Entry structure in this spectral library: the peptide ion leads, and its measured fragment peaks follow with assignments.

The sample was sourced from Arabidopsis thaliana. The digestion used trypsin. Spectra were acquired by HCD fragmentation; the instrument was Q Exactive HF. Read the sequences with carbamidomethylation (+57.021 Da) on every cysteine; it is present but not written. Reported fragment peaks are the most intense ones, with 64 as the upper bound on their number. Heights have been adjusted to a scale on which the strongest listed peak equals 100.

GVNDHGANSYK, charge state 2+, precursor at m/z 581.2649
129.102;100 a2
503.223;60 y9++
639.310;56 y6
147.113;49 y1
136.076;45 Imm-Y
776.369;32 y7
130.086;31 y1-NH3
388.688;29 y7++
1005.438;27 y9
572.757;25 parent-NH3++
157.097;25 b2
852.358;23 b9
310.176;22 y2
251.150;21
495.232;21 a5
572.264;18 parent-H2O++
523.226;17 b5
891.399;15 y8
834.347;15 b9-H2O
110.072;14 Imm-H
494.710;14 y9-NH3++
558.243;13
563.748;13
765.326;13 b8
910.413;13
1015.424;12 b10
494.218;12
397.209;12 y3
446.202;12 y8++
524.237;11
997.415;11 b10-H2O
230.078;10 int ND
651.287;10 b7
511.252;9 y4
987.435;9 y9-H2O
485.706;9
552.757;8 y10++
811.346;8
271.140;8 b3
302.077;7
988.422;6
486.198;6
234.123;6
1016.410;6
386.166;6 b4
166.061;6
998.405;6 b10-NH3
477.195;6
367.134;5 int NDH
120.081;5
350.218;5
467.201;5
201.123;5
524.745;4
223.155;4
349.125;4
451.191;4
485.211;4
223.107;4
563.255;4
696.274;4
437.193;4 y8-H2O++
225.098;4
249.133;3
Probability: 0.99

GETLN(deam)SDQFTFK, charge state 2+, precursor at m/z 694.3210
987.441;100 y8
288.119;45 b3
187.144;41 int TL-CO
187.071;38 b2
270.109;37 b3-H2O
129.102;20 y1-H2O
159.077;19 a2
215.139;19 int TL
147.113;17 y1
1100.531;17 y9
395.231;15 y3
355.197;15
201.124;12 int LN(deam)-CO
383.193;10 b4-H2O
872.412;9 y7
670.348;9 y5
244.093;8 int DQ
302.108;6
110.072;5
130.086;5 y1-NH3
102.055;5 Imm-E
969.430;5 y8-H2O
229.118;5 int LN(deam)
294.181;5 y2
928.991;5
302.069;5
136.076;4
120.081;4 Imm-F
785.384;4 y6
563.209;4
227.102;4
648.287;4
581.221;4
550.763;4 y9++
1201.589;4
592.289;4 y10-H2O++
199.108;4
141.066;3
258.109;3
775.353;3
285.121;3
676.286;3
243.134;3
545.197;3
342.131;3
109.712;3
1017.487;3
371.191;3
303.129;3
159.090;3
330.168;3 int TLN(deam)
373.207;3
240.098;3
353.178;3
542.297;3 y4
284.163;3
513.230;3
353.222;3
904.401;3
987.613;3
325.188;3
169.133;3
240.135;2
253.093;2
Probability: 0.99